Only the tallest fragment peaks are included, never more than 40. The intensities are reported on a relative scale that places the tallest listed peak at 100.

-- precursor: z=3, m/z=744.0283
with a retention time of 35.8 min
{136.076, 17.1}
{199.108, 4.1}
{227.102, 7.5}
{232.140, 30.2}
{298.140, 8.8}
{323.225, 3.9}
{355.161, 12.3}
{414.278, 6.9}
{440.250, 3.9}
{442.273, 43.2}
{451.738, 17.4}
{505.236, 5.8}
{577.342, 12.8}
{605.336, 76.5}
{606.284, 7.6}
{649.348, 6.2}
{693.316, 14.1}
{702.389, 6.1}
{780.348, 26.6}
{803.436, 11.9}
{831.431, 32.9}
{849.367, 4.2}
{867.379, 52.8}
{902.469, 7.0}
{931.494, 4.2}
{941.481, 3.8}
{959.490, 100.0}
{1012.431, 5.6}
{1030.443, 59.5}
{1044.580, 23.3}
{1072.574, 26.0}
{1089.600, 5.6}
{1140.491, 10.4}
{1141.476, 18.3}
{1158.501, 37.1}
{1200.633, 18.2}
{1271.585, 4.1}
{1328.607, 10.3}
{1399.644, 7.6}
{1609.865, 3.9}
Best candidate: [TMTpro]-HYPEAGIQYSSSTTGDGR
Conf.: 99%
Modified residues: a TMTpro tag on the N-terminus
Formula: C89[13C]7H145N25[15N]2O34
Monoisotopic mass: 2229.0623 Da
Residues whose order the peaks leave open: T14-D16, G17-R18
Assigned peaks: y2 +GR at 232.140; y5 +TGD at 505.236; y6 +T at 606.284; y7 +S at 693.316; y8 +S at 780.348; y9 +S at 867.379; y10 +Y at 1030.443; y11 +Q at 1158.501; y12 +I at 1271.585; y13 +G at 1328.607; y14 +A at 1399.644; b1 +[TMTpro]-H at 442.273; b2 +Y at 605.336; b3 +P at 702.389; b4 +E at 831.431; b5 +A at 902.469; b5++ at 451.738; b6 +G at 959.490; b7 +I at 1072.574; b8 +Q at 1200.633; y9-H2O at 849.367; y10-H2O at 1012.431; y11-H2O at 1140.491; y11-NH3 at 1141.476; b6-H2O at 941.481; a1 at 414.278; a2 at 577.342; a4 at 803.436; a6 at 931.494; a7 at 1044.580; internal PE-CO at 199.108; internal PE at 227.102; internal PEA at 298.140; internal PEAG at 355.161; Y immonium at 136.076

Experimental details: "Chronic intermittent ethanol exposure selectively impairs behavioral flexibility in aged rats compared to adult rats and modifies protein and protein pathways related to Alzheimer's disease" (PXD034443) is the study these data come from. Sample organism: Rattus norvegicus. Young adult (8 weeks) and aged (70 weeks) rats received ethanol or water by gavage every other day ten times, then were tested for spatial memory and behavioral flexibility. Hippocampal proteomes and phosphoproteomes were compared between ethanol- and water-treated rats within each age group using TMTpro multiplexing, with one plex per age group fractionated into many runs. Experimental condition: material: hippocampus; time: young adult (8 weeks old at start); tmt mix: ethanol gavage and water gavage rats; fraction: 16. The sample was digested using trypsin. Acquired on Q Exactive HF.